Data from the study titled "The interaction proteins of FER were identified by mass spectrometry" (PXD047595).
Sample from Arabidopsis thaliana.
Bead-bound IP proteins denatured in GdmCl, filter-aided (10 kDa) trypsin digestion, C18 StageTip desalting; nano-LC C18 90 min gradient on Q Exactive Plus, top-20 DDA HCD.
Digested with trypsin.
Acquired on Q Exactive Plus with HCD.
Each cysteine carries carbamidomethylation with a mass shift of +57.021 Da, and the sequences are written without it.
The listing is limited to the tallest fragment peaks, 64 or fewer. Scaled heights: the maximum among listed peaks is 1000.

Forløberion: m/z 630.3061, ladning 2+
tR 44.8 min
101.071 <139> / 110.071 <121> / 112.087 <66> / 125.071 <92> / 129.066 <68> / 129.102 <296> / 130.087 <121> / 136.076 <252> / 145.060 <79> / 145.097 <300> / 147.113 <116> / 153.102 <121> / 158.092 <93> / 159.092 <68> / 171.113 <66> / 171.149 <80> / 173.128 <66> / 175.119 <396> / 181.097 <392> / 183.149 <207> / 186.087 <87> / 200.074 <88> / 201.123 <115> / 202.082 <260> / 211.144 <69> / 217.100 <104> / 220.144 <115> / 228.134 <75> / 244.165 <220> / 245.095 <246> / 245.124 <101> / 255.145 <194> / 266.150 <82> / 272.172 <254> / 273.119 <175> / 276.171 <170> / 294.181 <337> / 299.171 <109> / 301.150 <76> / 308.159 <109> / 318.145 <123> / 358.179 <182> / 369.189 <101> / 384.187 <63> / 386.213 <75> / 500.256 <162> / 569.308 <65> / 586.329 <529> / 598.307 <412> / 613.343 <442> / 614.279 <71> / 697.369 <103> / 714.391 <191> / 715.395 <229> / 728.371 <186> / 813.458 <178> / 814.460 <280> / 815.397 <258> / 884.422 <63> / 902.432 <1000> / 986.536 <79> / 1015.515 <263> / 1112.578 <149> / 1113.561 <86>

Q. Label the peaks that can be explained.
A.
  902.432 y8
  613.343 y5
  598.307 precursor-CH4SO 2+
  175.119 y1
  181.097 b2-CH4SO
  294.181 b3-CH4SO
  1015.515 y9
  815.397 y7
  272.172 y2
  245.095 b2
  255.145 y2-NH3
  728.371 y6
  358.179 b3
  500.256 y4
  1112.578 y10
  217.100 a2
  369.189 y3-NH3
  158.092 y1-NH3
  386.213 y3
  112.087 immonium R-NH3
  884.422 y8-H2O

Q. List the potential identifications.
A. M(ox)PISSDLNNPR
Confidence in the match: confident, 99%

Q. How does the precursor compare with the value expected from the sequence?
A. Theoretical m/z = 630.3061, thus error = 0.0 ppm.

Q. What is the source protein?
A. Trifunctional UDP-glucose 4,6-dehydratase/UDP-4-keto-6-deoxy-D-glucose 3,5-epimerase/UDP-4-keto-L-rhamnose-reductase RHM1 (RHM1, Q9SYM5), residues 540 to 550 (not unique: other genes encoding it, 4).

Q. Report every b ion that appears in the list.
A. b2 and b3.